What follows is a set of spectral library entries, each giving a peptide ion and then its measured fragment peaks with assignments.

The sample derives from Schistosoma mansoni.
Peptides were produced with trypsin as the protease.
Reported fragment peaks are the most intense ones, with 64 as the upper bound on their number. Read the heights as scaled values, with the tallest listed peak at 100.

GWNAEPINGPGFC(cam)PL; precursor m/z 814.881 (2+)
229.155	100% (y2),
120.081	27% (immonium F),
389.185	26% (y3),
247.144	25%,
1575.362	22%,
969.559	22%,
219.149	21%,
1575.626	19%,
358.151	19% (b3),
244.108	18% (b2),
857.370	18%,
159.092	18% (immonium W),
371.174	17% (y3-H2O),
1070.608	17%,
690.327	15% (y6),
456.188	15%,
826.358	14%,
1071.540	13%,
950.494	13%,
747.350	13% (y7),
519.203	12%,
541.204	12% (b5-NH3),
429.250	12%,
216.113	11% (a2),
513.211	11%,
183.149	11%,
129.102	11%,
186.087	11%,
441.199	10%,
462.182	10% (internal-PGFC(cam)),
655.335	9%,
558.232	9% (b5),
315.130	8% (internal-NAE),
325.188	8% (internal-PIN),
428.193	7%,
132.081	7%,
666.327	7%,
700.380	6%,
327.145	6%,
259.122	6%,
133.043	6% (immonium C(cam)),
667.369	5%,
175.119	5%,
215.140	5%,
136.076	5%,
434.187	5%,
393.907	5%,
683.353	5%,
554.285	5%,
393.836	4%,
1575.806	4%,
616.219	4%,
290.080	4%,
393.878	4%,
201.123	4%,
768.416	4%,
1581.655	4%,
617.231	4%,
1054.516	4%,
272.070	4%,
393.784	4%,
211.144	4% (y2-H2O),
491.208	4%,
638.329	4%
Estimated confidence: 99%

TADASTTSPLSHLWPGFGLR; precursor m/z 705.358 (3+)
646.367	100% (y6),
1379.758	77% (y12),
832.446	75% (y7),
1634.774	57%,
173.128	48% (internal-LS-CO),
945.529	46% (y8),
1169.620	42% (y10),
288.118	40% (b3),
1082.591	35% (y9),
173.092	28% (b2),
175.119	25% (y1),
1505.736	25%,
201.124	20% (internal-LS),
1151.589	18%,
576.311	17% (y10-H2O++),
233.165	15%,
776.408	14%,
807.438	14%,
149.023	13%,
734.399	12% (internal-PLSHLW),
920.521	12%,
187.071	11% (internal-AD),
794.415	11%,
1834.887	11%,
629.341	10% (y6-NH3),
1466.787	10% (y13),
549.317	10% (y5),
660.365	10%,
159.076	9% (internal-AS),
317.175	9%,
941.481	9%,
185.092	9% (internal-SP),
449.187	9%,
815.419	9% (y7-NH3),
1282.692	8%,
261.158	8%,
183.149	8%,
270.108	8% (b3-H2O),
279.117	8%,
147.112	8%,
505.270	8%,
809.384	8%,
991.562	8%,
338.181	7% (internal-LSH),
171.076	7%,
1041.541	7%,
1234.579	7%,
1347.661	7%,
228.134	7%,
586.328	7%,
948.527	6%,
251.149	6% (internal-HL),
203.118	6%,
229.118	6%,
185.165	6%,
795.345	6%,
315.177	6% (y6-NH3++),
778.400	6%,
251.121	6%,
215.138	6%,
272.126	6%,
532.275	5%,
808.428	5%,
183.113	5% (internal-LS-H2O)
Estimated confidence: 99%

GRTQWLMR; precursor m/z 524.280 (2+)
86.097	100% (immonium L/I),
1047.550	47% (prec),
136.076	46%,
175.119	32% (y1),
129.102	31%,
84.081	31%,
120.081	25%,
110.072	22%,
742.398	17% (b6),
84.045	17% (immonium Q-NH3),
834.425	16% (y6),
104.053	13% (immonium M),
74.060	12% (immonium T),
605.323	12% (y4),
102.055	12%,
147.113	11%,
143.118	10%,
733.379	10% (y5),
157.133	10%,
498.340	10%,
201.123	9%,
158.092	8% (y1-NH3),
258.145	8%,
601.367	7%,
385.256	7%,
873.437	7% (b7),
289.133	7% (y2-NH3),
714.401	6% (a6),
199.537	6%,
197.103	6% (b2-NH3),
912.487	5%,
189.087	5%,
181.097	5%,
112.087	5% (immonium R-NH3),
159.113	5%,
230.081	5%,
88.040	5%,
613.364	5%,
306.159	5% (y2),
101.071	4% (immonium Q),
763.368	4%,
130.087	4%,
629.315	4% (b5),
462.255	4%,
845.442	4% (a7),
885.465	4%,
716.348	4% (y5-NH3),
185.128	3%,
91.055	3%,
684.403	3%,
285.134	3%,
625.318	3%,
459.219	3%,
133.043	3%,
155.081	3%,
127.087	3%,
115.087	3%,
217.082	3%,
257.124	3%,
890.439	3%,
173.128	3%,
419.244	3% (y3),
862.422	2%,
199.550	2%
Estimated confidence: 99%

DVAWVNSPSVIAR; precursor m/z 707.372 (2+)
843.465	100% (y8),
159.092	83% (immonium W),
942.537	75% (y9),
120.081	69%,
136.076	69%,
991.484	62%,
129.102	48%,
215.102	48% (b2),
175.119	47% (y1),
183.149	44%,
110.071	39%,
211.144	37%,
187.107	35% (a2),
286.139	30% (b3),
642.394	28% (y6),
147.113	23%,
101.071	22%,
872.499	22%,
926.508	22%,
1092.533	20%,
258.123	20%,
729.423	19% (y7),
130.086	19%,
563.331	17%,
312.192	17%,
301.930	17%,
181.060	17%,
662.362	16%,
187.144	16%,
1205.619	14%,
215.137	14%,
262.085	14%,
259.123	14%,
102.055	13%,
201.123	13%,
197.128	12%,
272.171	12%,
185.092	11%,
187.087	10%,
311.135	10%,
204.134	10%,
173.128	10%,
207.098	10%,
199.107	10%,
199.180	10%,
1128.615	9% (y10),
973.508	9%,
342.129	9%,
472.217	9% (b4),
894.432	9%,
258.158	9%,
315.176	8%,
230.131	8%,
124.087	8%,
228.133	8%,
716.394	8%,
244.092	7%,
261.158	7%,
1048.503	7%,
129.066	7%,
242.150	7%,
825.443	7%,
283.142	7%,
294.181	7%
Estimated confidence: 90%